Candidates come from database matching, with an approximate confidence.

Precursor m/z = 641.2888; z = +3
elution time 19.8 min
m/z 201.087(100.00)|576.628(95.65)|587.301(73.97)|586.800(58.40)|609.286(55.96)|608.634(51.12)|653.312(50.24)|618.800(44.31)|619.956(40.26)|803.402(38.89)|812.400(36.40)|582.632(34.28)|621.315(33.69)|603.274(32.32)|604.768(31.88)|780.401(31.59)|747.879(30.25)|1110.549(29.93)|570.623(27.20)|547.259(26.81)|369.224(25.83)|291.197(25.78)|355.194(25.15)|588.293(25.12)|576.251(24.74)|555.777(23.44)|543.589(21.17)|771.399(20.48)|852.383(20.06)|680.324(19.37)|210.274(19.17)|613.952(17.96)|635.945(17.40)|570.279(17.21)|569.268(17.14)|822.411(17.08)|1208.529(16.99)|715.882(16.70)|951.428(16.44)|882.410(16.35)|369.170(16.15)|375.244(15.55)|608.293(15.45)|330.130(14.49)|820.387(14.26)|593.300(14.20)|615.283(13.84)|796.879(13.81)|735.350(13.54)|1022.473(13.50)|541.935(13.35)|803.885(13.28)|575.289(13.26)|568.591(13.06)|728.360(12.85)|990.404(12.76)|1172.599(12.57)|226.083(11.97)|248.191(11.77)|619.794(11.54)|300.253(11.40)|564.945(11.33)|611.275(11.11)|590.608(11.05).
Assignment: AEEGK[Label:2H(4)]S[Phospho]PFR[Label:13C(6)]ESSGDGM[Oxidation]K[Label:2H(4)] (0.90)
Mods: a SILAC label on K5, phosphorylation on S6, a heavy SILAC label on R9, oxidation on M16 and a SILAC label on K17; Molecular formula: C68[13C]6H111[2H]8N22O33PS; Calculated mass: 1920.8472 Da; Precursor mass error: -1.3 ppm; Bond coverage: 6 of 16; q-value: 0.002; Protein match: Zinc finger protein 609 (ZNF609, O15014); Position in protein: 753-769; Species: Homo sapiens; Observed mass: 1920.845 Da; Stretches of unproven order: A1-E2, G4-S6, F8-E10, S11-D14, G15-K17
Fragment annotation:
m/z 201.087(100.00) "b2"|576.628(95.65) "unassigned"|587.301(73.97) "y11-64^2 isotope"|586.800(58.40) "y11-64^2"|609.286(55.96) "unassigned"|608.634(51.12) "precursor-98^3"|653.312(50.24) "y12-98^2"|618.800(44.31) "y11^2"|619.956(40.26) "precursor-64^3"|803.402(38.89) "unassigned"|812.400(36.40) "y15-98^2"|582.632(34.28) "unassigned"|621.315(33.69) "unassigned"|603.274(32.32) "unassigned"|604.768(31.88) "unassigned"|780.401(31.59) "unassigned"|747.879(30.25) "y14-98^2"|1110.549(29.93) "unassigned"|570.623(27.20) "unassigned"|547.259(26.81) "unassigned"|369.224(25.83) "unassigned"|291.197(25.78) "y3-64"|355.194(25.15) "y3"|588.293(25.12) "b6-98"|576.251(24.74) "unassigned"|555.777(23.44) "unassigned"|543.589(21.17) "unassigned"|771.399(20.48) "unassigned"|852.383(20.06) "y15-18^2"|680.324(19.37) "unassigned"|210.274(19.17) "unassigned"|613.952(17.96) "unassigned"|635.945(17.40) "unassigned"|570.279(17.21) "y10^2"|569.268(17.14) "unassigned"|822.411(17.08) "unassigned"|1208.529(16.99) "unassigned"|715.882(16.70) "unassigned"|951.428(16.44) "unassigned"|882.410(16.35) "unassigned"|369.170(16.15) "unassigned"|375.244(15.55) "unassigned"|608.293(15.45) "unassigned"|330.130(14.49) "b3"|820.387(14.26) "unassigned"|593.300(14.20) "unassigned"|615.283(13.84) "unassigned"|796.879(13.81) "y14^2"|735.350(13.54) "b14-98^2"|1022.473(13.50) "unassigned"|541.935(13.35) "unassigned"|803.885(13.28) "unassigned"|575.289(13.26) "unassigned"|568.591(13.06) "unassigned"|728.360(12.85) "unassigned"|990.404(12.76) "unassigned"|1172.599(12.57) "y11-64"|226.083(11.97) "unassigned"|248.191(11.77) "unassigned"|619.794(11.54) "unassigned"|300.253(11.40) "unassigned"|564.945(11.33) "unassigned"|611.275(11.11) "b10^2"|590.608(11.05) "unassigned".

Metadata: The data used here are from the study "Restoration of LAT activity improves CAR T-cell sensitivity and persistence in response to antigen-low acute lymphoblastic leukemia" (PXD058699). Species: Homo sapiens. Conditions of this sample: strain: Jurkat (CD22BBz CAR clone) co-incubated with NALM6; material: cells; time: 15 min co-incubation; extract: phosphopeptides (TiO2 and Fe-NTA enrichment); fraction: high pH fraction 5. The peptides come from proteins digested with trypsin. Instrument and fragmentation method: Q Exactive HF-X, HCD.